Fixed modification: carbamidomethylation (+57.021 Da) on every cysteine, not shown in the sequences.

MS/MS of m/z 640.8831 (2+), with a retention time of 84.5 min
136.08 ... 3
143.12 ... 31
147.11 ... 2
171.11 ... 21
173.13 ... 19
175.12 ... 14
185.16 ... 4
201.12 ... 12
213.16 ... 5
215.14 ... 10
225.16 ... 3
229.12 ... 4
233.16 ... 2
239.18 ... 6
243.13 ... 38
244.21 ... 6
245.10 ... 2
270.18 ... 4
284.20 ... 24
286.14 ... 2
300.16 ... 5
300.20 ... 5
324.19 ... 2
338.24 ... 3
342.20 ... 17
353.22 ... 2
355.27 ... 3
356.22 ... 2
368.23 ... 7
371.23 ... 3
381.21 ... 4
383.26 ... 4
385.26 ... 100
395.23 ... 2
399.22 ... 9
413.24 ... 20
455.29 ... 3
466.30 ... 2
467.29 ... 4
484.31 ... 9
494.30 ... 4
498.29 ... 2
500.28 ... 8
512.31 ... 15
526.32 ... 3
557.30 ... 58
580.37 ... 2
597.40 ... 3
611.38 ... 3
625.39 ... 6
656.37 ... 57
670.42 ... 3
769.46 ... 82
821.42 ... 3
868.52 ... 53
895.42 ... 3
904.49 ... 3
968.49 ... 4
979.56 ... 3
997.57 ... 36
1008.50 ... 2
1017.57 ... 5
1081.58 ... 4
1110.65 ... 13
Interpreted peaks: {"a2+": 143.12, "b2+": 171.11, "y1+": 175.12, "internal VL-CO": 185.16, "internal EV-CO": 201.12, "internal VL": 213.16, "internal LE-CO": 215.14, "internal EV": 229.12, "internal LE": 243.13, "internal LVG": 270.18, "b3+": 284.20, "internal LEV-H2O": 324.19, "internal LEV": 342.20, "internal ILE": 356.22, "y3-NH3+": 368.23, "y3+": 385.26, "b4-H2O+": 395.23, "b4+": 413.24, "internal ILEV": 455.29, "a5+": 484.31, "b5-H2O+": 494.30, "y4+": 500.28, "b5+": 512.31, "y5+": 557.30, "a6+": 597.40, "b6+": 625.39, "y6+": 656.37, "y7+": 769.46, "y8+": 868.52, "y9-H2O+": 979.56, "y9+": 997.57, "y10+": 1110.65}
Peptide: GILEVLVGDPLR 0.99
Precursor mass error: +1.3 ppm; Matched intensity: 84%; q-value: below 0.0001; Organism: Entamoeba histolytica; Measured neutral mass: 1279.752 Da; Order not fixed by the main ion series: G1-I2, P10-L11

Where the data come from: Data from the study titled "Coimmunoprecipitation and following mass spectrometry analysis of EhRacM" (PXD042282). Organism of origin: Entamoeba histolytica HM-1:IMSS. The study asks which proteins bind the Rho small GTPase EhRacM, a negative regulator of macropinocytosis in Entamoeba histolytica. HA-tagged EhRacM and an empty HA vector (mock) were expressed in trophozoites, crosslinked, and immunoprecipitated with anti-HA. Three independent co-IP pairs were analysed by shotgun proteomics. Recorded for this sample: strain: HM-1:IMSS; material: trophozoites; genotype: empty vector (pEhEx-HA mock); treatment: DSP crosslinking; medium: BIS medium; extract: anti-HA co-immunoprecipitation eluate. Digest: trypsin. Acquisition was done on Orbitrap Fusion Lumos.